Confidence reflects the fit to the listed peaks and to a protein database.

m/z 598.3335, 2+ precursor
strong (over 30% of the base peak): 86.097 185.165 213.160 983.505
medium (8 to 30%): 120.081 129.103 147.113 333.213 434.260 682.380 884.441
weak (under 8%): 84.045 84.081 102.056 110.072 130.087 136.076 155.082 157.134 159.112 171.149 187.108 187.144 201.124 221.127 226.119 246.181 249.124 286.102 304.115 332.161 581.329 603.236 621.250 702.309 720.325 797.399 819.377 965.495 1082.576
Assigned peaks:
147.113,y(1)
246.181,y(2)
333.213,y(3)
434.260,y(4)
581.329,y(5)
682.380,y(6)
797.399,y(7)
884.441,y(8)
983.505,y(9)
1082.576,y(10)
213.160,b(2)
129.103,y(1)-H2O
130.087,y(1)-NH3
965.495,y(9)-H2O
185.165,a(2)
159.112,VS-CO internal
187.108,VS internal
221.127,TF-CO internal
249.124,TF internal
286.102,SDT-H2O internal
304.115,SDT internal
84.081,imm(K-NH3)
86.097,imm(L/I)
120.081,imm(F)
Peptide call: IVVSDTFTSVK
P(correct): 99%
Lower-ranked matches: none found
Mods: none; Chemical formula: C54H90N12O18; Error: +2.4 ppm; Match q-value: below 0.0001; Source protein: Acetoacetyl-CoA synthetase (sur-5, Q21166); Position in protein: 264-274; Species: Caenorhabditis elegans; Measured neutral mass: 1194.652 Da; Residues the ladder does not order: none

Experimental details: Species listed for the study: Caenorhabditis elegans and Homo sapiens. Proteins were cut into peptides with trypsin. Which instrument and fragmentation? Q Exactive HF and HCD.